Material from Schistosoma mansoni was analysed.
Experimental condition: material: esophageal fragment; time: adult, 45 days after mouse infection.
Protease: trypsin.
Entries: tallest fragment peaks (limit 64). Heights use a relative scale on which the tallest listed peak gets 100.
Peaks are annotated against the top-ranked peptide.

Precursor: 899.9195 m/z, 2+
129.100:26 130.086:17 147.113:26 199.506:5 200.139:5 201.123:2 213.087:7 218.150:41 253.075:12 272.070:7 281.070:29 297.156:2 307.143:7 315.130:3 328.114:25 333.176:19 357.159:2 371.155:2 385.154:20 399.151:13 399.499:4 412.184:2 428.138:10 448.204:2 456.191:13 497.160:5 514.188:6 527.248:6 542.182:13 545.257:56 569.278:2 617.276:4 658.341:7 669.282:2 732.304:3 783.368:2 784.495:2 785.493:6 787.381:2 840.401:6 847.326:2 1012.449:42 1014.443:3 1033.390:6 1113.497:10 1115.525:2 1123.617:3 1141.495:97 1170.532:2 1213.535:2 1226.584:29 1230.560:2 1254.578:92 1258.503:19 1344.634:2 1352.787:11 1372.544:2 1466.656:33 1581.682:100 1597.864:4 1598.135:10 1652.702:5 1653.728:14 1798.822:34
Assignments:
147.113  y1 +K
218.150  y2 +A
333.176  y3 +D
448.204  y4 +D
545.257  y5 +P
658.341  y6 +L
787.381  y7 +E
1115.525  y10 +RGD
1230.560  y11 +D
272.070  b2 +C[+57.0215]Q[-17.0265]
385.154  b3 +L
456.191  b4 +A
569.278  b5 +I
840.401  b7 +DR
1012.449  b9 +GD
1141.495  b10 +E
1254.578  b11 +L
1466.656  b13 +PD
1581.682  b14 +D
130.086  y1-NH3
200.139  y2-H2O
201.123  y2-NH3
527.248  y5-H2O
1213.535  y11-NH3
357.159  a3
1113.497  a10
1226.584  a11
1798.822  p
213.087  int(PD)
328.114  int(PDD)
399.151  int(PDDA)
Peptide: C[+57.0215]Q[-17.0265]LAIDRGDELPDDAK (75%)